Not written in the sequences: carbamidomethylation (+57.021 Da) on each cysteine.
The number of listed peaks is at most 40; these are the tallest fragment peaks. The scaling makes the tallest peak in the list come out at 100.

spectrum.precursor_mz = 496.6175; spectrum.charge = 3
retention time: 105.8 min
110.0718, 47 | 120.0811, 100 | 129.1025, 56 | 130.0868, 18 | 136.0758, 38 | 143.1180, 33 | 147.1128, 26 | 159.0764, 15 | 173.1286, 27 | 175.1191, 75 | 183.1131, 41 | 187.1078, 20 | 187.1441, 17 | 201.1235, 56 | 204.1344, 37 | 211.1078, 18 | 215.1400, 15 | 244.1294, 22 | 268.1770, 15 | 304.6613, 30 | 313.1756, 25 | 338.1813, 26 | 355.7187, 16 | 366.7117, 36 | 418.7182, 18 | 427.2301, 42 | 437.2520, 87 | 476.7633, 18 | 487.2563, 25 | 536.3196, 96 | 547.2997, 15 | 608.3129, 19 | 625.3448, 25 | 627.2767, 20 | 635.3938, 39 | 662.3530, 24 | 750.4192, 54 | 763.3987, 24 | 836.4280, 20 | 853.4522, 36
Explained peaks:
y1 +R	175.1191
y2 +Y	338.1813
y3 +V	437.2520
y4 +V	536.3196
y5 +V	635.3938
y6 +D	750.4192
b5	625.3448
b5^2+	313.1756
b7 +LD	853.4522
b7^2+	427.2301
b8^2+ +V	476.7633
y6-18^2+	366.7117
b2-17	268.1770
b5-17	608.3129
b5-17^2+	304.6613
b7-17	836.4280
b7-17^2+	418.7182
imm(Y)	136.0758
Candidate sequences:
  KRPQDLDVVVYR (near certain)
Mods: none; Theoretical neutral mass: 1486.8256 Da; Explained intensity: 51%; Cleavages seen: 7 of 11; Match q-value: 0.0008

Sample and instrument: Enzyme used for proteolysis: trypsin. The instrument was Q Exactive, and the fragmentation method was HCD.